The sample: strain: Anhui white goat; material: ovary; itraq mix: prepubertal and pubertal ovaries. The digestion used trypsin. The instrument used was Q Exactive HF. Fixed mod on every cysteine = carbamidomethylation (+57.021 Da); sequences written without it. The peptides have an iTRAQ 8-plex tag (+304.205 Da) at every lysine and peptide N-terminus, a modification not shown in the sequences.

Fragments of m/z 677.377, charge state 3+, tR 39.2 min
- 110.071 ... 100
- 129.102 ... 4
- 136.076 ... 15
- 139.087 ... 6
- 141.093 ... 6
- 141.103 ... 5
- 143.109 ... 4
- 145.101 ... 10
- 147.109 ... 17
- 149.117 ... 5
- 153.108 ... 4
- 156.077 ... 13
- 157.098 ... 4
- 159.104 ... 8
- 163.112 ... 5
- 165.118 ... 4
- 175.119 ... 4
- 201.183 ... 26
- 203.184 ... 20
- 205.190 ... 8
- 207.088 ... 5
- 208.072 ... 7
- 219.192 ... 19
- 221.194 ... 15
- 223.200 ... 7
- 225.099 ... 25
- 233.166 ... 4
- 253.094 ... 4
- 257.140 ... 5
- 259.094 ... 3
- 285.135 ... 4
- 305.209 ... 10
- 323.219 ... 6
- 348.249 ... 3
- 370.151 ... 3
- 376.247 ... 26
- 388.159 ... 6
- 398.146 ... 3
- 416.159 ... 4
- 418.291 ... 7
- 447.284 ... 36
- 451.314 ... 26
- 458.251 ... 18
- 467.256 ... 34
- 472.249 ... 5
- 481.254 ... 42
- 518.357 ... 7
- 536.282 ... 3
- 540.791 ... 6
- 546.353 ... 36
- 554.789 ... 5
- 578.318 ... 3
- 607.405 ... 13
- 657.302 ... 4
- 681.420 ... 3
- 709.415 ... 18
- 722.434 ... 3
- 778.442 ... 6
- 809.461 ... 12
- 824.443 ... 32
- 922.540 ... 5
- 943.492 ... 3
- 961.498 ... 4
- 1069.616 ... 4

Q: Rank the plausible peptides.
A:
* AAVYN(+0.98)HFISDGVK 99%

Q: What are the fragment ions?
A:
  110.07 imm(H)
  129.10 internal GV-CO
  136.08 imm(Y)
  157.10 internal GV
  225.10 internal N(+0.98)H-CO
  253.09 internal N(+0.98)H
  257.14 internal HF-CO
  285.14 internal HF
  305.21 intact tag
  348.25 a1
  376.25 b1
  447.28 b2
  451.31 y1
  472.25 b6-H2O++
  481.25 b6++
  518.36 a3
  546.35 b3
  554.79 b7++
  607.41 y3
  681.42 a4
  709.42 b4
  722.43 y4
  809.46 y5
  824.44 b5
  922.54 y6
  943.49 b6-H2O
  961.50 b6
  1069.62 y7

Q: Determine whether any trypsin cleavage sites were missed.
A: No missed cleavages.

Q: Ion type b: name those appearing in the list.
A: b1, b2, b3, b4, b5, b6 and b7.

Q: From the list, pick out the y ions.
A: y1, y3, y4, y5, y6 and y7.